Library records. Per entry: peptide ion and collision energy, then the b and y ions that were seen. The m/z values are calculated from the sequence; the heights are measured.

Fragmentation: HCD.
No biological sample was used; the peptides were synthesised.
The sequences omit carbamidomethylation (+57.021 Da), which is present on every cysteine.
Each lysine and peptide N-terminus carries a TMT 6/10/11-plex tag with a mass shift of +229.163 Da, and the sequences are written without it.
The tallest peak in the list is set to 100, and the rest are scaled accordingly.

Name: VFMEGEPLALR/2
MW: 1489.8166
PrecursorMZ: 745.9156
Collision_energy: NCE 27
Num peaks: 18
175.119 61 y(1)
288.203 6 y(2)
329.239 100 b(1)
359.240 5 y(3)
476.307 29 b(2)
569.377 97 y(5)
607.348 21 b(3)
698.420 6 y(6)
736.390 50 b(4)
755.441 46 y(7)
793.412 10 b(5)
884.484 14 y(8)
922.454 94 b(6)
1015.524 22 y(9)
1132.591 7 b(8)
1162.593 57 y(10)
1203.628 12 b(9)
1316.712 10 b(10)

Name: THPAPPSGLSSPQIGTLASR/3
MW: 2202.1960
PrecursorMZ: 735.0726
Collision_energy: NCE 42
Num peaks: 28
175.119 16 y(1)
234.642 4 b(2)^2
262.151 5 y(2)
283.168 4 b(3)^2
318.687 20 b(4)^2
331.218 32 b(1)
333.188 6 y(3)
367.213 4 b(5)^2
446.272 6 y(4)
468.277 100 b(2)
471.772 3 y(9)^2
487.766 3 b(8)^2
547.320 8 y(5)
565.330 16 b(3)
604.341 28 y(6)
636.367 66 b(4)
717.425 16 y(7)
735.899 1 y(15)^2
784.426 5 y(16)^2
845.484 7 y(8)
942.537 28 y(9)
974.526 2 b(8)
1029.569 8 y(10)
1116.601 13 y(11)
1229.685 1 y(12)
1286.706 4 y(13)
1373.738 5 y(14)
1470.791 5 y(15)

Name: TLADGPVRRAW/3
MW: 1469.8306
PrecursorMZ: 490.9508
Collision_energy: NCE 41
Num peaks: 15
205.097 9 y(1)
276.134 3 y(2)
331.218 50 b(1)
344.206 1 y(5)^2
392.732 2 y(6)^2
421.243 100 y(7)^2
432.235 10 y(3)
444.302 62 b(2)
514.275 1 y(9)^2
515.339 38 b(3)
520.309 3 b(8)^2
570.817 2 y(10)^2
630.366 69 b(4)
687.387 15 b(5)
841.479 4 y(7)

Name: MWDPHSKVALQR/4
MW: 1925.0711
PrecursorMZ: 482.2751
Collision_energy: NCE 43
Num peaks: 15
175.119 35 y(1)
303.178 5 y(2)
361.211 49 b(1)
389.910 14 y(8)^3
416.262 10 y(3)
422.261 1 y(9)^3
472.316 23 y(6)^2
487.299 17 y(4)
515.832 100 y(7)^2
547.290 14 b(2)
584.362 20 y(8)^2
586.367 12 y(5)
632.888 2 y(9)^2
662.317 67 b(3)
759.370 1 b(4)

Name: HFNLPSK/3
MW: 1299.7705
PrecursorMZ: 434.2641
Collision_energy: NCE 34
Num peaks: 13
184.118 3 b(1)^2
257.652 9 b(2)^2
280.684 30 y(3)^2
314.674 97 b(3)^2
367.229 47 b(1)
371.216 7 b(4)^2
376.276 26 y(1)
463.308 58 y(2)
514.298 22 b(2)
560.361 100 y(3)
628.340 50 b(3)
673.445 3 y(4)
741.424 7 b(4)

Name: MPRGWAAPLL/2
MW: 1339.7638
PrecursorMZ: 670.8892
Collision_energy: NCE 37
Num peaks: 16
132.102 2 y(1)
245.186 9 y(2)
342.239 23 y(3)
361.211 13 b(1)
413.276 3 y(4)
429.236 4 b(5)^2
464.755 12 b(6)^2
500.273 29 b(7)^2
548.800 45 b(8)^2
605.342 22 b(9)^2
671.386 100 b(4)
857.465 2 b(5)
928.502 6 b(6)
980.568 11 y(9)
999.540 21 b(7)
1209.676 1 b(9)

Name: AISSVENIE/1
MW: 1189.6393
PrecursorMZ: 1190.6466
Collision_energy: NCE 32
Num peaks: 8
301.207 40 b(1)
414.291 47 b(2)
501.323 38 b(3)
588.355 76 b(4)
687.424 52 b(5)
816.466 76 b(6)
930.509 100 b(7)
1043.593 35 b(8)

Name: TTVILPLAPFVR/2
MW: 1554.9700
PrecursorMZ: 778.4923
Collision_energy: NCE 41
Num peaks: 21
175.119 69 y(1)
274.187 9 y(2)
331.218 46 b(1)
421.256 2 y(3)
432.266 72 b(2)
513.329 15 y(9)^2
518.309 31 y(4)
531.334 100 b(3)
589.346 13 y(5)
644.418 96 b(4)
702.430 4 y(6)
757.502 71 b(5)
799.482 55 y(7)
854.555 3 b(6)
912.567 24 y(8)
967.639 8 b(7)
1025.651 23 y(9)
1038.676 7 b(8)
1124.719 12 y(10)
1225.767 17 y(11)
1282.797 2 b(10)

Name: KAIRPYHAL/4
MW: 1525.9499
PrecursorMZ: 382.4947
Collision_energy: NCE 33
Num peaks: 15
132.102 24 y(1)
203.139 12 y(2)
294.218 3 b(1)^2
309.888 5 b(4)^3
329.736 9 b(2)^2
340.198 2 y(3)
342.239 3 b(5)^3
386.278 7 b(3)^2
396.594 35 b(6)^3
442.280 100 b(7)^3
464.329 3 b(4)^2
465.959 13 b(8)^3
512.855 3 b(5)^2
594.387 22 b(6)^2
662.916 4 b(7)^2